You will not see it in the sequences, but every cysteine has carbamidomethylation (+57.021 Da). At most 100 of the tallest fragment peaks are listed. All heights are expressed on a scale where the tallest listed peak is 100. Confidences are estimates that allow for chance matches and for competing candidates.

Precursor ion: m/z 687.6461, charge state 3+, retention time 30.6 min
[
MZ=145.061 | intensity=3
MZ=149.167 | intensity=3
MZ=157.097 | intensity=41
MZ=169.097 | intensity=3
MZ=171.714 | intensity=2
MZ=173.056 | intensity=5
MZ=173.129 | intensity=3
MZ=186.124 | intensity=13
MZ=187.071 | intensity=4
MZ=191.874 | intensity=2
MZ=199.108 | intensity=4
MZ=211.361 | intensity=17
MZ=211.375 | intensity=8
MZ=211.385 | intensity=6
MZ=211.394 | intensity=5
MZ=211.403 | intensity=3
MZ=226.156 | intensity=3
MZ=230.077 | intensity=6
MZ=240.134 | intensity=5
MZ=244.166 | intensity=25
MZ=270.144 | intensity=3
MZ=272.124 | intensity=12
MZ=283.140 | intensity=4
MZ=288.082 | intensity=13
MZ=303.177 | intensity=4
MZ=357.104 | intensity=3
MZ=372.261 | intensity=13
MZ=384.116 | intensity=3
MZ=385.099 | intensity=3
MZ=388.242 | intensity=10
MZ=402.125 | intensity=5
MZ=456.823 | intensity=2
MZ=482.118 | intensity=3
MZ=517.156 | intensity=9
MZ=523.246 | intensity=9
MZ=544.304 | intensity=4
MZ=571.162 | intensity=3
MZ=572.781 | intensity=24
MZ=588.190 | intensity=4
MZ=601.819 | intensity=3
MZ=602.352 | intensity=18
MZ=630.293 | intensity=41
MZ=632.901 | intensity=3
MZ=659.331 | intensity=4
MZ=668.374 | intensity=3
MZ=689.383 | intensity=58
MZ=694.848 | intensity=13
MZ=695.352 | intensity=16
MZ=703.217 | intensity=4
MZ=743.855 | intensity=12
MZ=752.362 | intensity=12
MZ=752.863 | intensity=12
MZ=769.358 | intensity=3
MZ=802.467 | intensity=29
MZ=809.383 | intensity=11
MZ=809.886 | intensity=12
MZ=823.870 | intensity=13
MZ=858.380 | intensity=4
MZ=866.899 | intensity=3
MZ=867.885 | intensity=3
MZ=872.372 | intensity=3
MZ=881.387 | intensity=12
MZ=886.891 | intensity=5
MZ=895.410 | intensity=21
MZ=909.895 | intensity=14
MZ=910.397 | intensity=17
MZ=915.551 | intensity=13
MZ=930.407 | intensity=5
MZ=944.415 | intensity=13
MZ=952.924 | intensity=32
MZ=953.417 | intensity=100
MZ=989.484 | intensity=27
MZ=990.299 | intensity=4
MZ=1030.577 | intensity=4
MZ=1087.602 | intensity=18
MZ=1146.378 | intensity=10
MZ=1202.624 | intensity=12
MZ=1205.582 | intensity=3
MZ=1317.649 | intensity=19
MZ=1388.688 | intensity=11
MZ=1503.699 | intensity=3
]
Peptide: GVDGDNDADDGDLLSTEKPK
Chance of being right: 99%
Other possibilities: -
Formula: C83H133N23O38 | Calculated monoisotopic mass: 2059.9182 Da | Precursor mass error: -0.8 ppm | Matched intensity: 55% | Backbone bonds with an ion: 16 of 19 | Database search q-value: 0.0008 | Species: Synechocystis sp.
Assigned peaks: 145.061 (int(DG-CO)); 157.097 (b2); 173.056 (int(DG)); 187.071 (int(DA)); 226.156 (y2-H2O); 230.077 (int(DN)); 244.166 (y2); 272.124 (b3); 288.082 (int(DGD)); 372.261 (y3); 402.125 (int(DGDN)); 544.304 (y10++); 601.819 (y11++); 602.352 (y5); 659.331 (y12++); 689.383 (y6); 694.848 (y13++); 695.352 (y13++ isotope); 743.855 (y14-NH3++); 752.362 (y14++); 752.863 (y14++ isotope); 802.467 (y7); 809.383 (y15++); 809.886 (y15++ isotope); 858.380 (y16-NH3++); 866.899 (y16++); 886.891 (y17-NH3++); 895.410 (y17++); 915.551 (y8); 944.415 (y18-NH3++); 952.924 (y18++); 1030.577 (y9); 1087.602 (y10); 1146.378 (b12); 1202.624 (y11); 1317.649 (y12); 1388.688 (y13)

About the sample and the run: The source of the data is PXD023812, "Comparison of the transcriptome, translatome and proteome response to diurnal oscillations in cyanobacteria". Derived from Synechocystis sp. PCC 6803 substr. GT-I. The sample: strain: PCC 6803 substrain GT-I; material: cells; medium: BG-11; setting: turbidostat photobioreactor, artificial day-night light regime, 7% CO2. Proteins were digested with trypsin. Instrument: Q Exactive HF; fragmentation: HCD.